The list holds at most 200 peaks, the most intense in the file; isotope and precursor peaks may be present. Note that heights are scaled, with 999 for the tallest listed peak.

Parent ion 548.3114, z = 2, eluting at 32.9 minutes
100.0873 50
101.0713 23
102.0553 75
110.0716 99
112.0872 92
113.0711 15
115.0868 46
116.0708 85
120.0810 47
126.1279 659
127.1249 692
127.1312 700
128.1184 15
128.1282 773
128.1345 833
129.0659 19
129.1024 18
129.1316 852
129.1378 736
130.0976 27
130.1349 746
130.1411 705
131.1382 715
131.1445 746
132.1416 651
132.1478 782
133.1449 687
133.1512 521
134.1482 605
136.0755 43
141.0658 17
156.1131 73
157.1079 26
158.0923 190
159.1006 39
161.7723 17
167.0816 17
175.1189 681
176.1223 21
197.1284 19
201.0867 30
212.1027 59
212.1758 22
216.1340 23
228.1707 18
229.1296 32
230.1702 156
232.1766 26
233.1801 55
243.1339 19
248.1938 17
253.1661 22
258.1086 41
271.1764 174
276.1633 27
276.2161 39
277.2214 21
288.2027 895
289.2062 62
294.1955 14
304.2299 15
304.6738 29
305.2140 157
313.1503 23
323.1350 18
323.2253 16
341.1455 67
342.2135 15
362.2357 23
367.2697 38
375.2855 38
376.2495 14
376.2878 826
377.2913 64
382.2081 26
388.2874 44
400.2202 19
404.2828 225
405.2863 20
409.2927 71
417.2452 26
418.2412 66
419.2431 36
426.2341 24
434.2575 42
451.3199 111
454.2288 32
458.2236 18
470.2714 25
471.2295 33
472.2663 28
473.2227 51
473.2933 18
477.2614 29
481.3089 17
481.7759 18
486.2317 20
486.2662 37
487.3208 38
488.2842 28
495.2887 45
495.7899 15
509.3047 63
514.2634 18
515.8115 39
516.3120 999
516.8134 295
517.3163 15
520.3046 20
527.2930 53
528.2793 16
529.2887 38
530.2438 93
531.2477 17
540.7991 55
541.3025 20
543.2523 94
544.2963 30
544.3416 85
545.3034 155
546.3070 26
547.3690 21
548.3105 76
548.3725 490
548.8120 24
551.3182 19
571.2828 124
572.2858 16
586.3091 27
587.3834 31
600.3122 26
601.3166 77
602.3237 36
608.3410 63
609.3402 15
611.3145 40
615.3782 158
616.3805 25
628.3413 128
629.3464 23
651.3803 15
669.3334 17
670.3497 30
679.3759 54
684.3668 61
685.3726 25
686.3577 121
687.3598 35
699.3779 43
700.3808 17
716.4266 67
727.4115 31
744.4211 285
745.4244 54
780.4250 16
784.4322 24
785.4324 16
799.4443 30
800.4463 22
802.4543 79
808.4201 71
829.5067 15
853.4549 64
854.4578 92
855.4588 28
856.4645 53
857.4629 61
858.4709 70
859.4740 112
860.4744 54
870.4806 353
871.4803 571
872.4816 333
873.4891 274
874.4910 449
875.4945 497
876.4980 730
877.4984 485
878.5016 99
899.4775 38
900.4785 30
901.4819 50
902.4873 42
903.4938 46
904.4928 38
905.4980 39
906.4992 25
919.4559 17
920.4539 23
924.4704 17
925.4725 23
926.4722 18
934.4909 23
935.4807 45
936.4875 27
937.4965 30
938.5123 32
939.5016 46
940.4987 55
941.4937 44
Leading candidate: [+304.2071]-VM[+15.9949]GAELR
Probability: 0.60
Runners-up: [+304.2071]-VM[+15.9949]GAEIR (confidence 0.40)
I/L variants: identical fragment masses.
Neutral mass: 1094.608 Da
Explained peaks, assuming the first:
175.1189: y1
288.2027: y2
417.2452: y3
488.2842: y4
545.3034: y5
404.2828: b1
551.3182: b2
608.3410: b3
679.3759: b4
808.4201: b5
157.1079: y1-18
158.0923: y1-17
271.1764: y2-17
400.2202: y3-17
470.2714: y4-18
527.2930: y5-18
528.2793: y5-17
628.3413: y6-64
487.3208: b2-64
544.3416: b3-64
615.3782: b4-64
744.4211: b5-64
903.4938: b6-18
376.2878: a1
651.3803: a4
780.4250: a5
516.3120: p-64^2
548.3105: p^2
258.1086: int(GAE)
102.0553: imm E
112.0872: imm R-17
305.2140: tag ion
126.1279: reporter
127.1249: reporter
127.1312: reporter
128.1282: reporter
128.1345: reporter
129.1316: reporter
129.1378: reporter
130.1349: reporter
130.1411: reporter
131.1382: reporter
131.1445: reporter
132.1416: reporter
132.1478: reporter
133.1449: reporter
133.1512: reporter
134.1482: reporter
176.1223: y1 13C
289.2062: y2 13C
377.2913: a1 13C
405.2863: b1 13C
516.8134: p-64^2 13C
517.3163: p-64^2 13C2
546.3070: y5 13C
548.8120: p^2 13C
609.3402: b3 13C
616.3805: b4-64 13C
629.3464: y6-64 13C
745.4244: b5-64 13C
904.4928: b6-18 13C
905.4980: b6-18 13C2
906.4992: b6-18 13C3

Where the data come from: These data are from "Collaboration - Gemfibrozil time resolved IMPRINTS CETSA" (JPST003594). The material is from Homo sapiens. Recorded for this sample: strain: PC3; fraction: 5. The enzyme used for digestion was trypsin. Precursors were fragmented using HCD; instrument: Q Exactive.